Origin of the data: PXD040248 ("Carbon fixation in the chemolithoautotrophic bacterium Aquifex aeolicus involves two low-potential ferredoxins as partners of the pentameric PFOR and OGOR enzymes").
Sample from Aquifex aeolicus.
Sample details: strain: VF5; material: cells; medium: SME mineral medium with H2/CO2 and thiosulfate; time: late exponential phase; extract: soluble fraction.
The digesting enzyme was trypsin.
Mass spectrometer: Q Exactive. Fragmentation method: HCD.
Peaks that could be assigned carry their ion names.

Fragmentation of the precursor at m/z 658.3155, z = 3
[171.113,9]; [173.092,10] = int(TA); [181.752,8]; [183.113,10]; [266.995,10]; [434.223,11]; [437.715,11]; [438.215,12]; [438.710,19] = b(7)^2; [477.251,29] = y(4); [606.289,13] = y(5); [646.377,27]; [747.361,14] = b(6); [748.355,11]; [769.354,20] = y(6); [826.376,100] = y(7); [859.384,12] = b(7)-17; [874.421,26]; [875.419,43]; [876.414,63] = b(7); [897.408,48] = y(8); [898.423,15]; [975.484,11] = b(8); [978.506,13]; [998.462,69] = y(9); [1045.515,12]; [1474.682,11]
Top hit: FKEDVQEVTAGYEC[Propionamide]GVK (confidence 70%)
Measured neutral mass: 1971.925 Da